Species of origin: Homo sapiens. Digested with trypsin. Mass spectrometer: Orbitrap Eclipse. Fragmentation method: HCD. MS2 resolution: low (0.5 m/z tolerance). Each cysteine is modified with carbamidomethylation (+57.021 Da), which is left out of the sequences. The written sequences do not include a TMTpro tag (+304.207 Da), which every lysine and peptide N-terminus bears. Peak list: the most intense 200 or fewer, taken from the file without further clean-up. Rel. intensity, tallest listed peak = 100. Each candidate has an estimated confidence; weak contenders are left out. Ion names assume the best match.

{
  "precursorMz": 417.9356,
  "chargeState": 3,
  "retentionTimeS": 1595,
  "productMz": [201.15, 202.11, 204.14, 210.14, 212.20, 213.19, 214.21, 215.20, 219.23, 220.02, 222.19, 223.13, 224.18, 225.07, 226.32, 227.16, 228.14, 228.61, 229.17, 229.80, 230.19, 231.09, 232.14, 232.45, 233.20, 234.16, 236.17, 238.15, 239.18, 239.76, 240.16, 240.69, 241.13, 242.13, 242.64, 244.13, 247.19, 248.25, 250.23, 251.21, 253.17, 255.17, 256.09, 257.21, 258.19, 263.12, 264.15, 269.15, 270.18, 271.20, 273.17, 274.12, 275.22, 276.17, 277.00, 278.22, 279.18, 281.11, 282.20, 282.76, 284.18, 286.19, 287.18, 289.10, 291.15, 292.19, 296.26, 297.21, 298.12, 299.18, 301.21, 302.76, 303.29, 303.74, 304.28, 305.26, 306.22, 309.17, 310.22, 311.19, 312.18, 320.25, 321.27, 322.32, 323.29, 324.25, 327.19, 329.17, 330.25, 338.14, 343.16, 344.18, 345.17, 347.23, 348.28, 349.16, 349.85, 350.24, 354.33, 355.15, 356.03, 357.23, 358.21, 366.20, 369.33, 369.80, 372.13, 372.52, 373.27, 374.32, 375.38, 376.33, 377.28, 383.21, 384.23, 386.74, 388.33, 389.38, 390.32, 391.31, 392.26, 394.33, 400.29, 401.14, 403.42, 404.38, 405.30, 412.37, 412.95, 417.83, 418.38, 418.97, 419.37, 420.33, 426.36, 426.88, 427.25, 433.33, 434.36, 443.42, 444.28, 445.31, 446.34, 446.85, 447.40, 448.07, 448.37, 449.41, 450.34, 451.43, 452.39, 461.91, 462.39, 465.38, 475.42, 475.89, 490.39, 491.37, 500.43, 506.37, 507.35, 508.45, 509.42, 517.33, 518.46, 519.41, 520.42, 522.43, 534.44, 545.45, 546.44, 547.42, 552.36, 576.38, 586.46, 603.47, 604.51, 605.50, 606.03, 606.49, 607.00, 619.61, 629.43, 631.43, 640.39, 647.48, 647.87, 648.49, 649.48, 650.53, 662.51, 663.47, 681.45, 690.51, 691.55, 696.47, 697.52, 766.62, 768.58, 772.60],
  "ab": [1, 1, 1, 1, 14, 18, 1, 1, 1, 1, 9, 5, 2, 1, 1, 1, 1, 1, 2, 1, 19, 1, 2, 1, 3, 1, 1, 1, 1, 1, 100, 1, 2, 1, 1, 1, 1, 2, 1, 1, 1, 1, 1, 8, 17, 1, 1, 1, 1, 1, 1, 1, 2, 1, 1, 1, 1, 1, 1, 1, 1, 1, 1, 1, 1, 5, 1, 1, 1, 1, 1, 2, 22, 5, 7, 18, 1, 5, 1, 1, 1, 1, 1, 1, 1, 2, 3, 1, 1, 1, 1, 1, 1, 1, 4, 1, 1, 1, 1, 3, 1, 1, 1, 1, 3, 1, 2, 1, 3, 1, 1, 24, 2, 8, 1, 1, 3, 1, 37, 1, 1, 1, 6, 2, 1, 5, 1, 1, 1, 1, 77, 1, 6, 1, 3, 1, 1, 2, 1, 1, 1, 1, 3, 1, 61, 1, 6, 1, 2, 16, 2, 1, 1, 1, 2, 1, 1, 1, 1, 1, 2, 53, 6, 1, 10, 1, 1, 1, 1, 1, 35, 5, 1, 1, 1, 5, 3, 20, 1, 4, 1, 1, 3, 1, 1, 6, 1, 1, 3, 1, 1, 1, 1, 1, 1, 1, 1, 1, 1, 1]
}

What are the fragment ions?
303.29 y3(2+), 376.33 b1, 377.28 b1 iso1, 447.40 b2, 451.43 y1, 452.39 y1 iso1, 508.45 y2, 509.42 y2 iso1, 518.46 a3, 546.44 b3, 547.42 b3 iso1, 605.50 y3, 647.48 b4

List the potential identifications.
AAVTPGK 90%

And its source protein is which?
Nucleolin (NCL, P19338), residues 81 to 87.

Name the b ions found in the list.
b1, b2, b3 and b4.

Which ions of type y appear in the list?
y1, y2 and y3.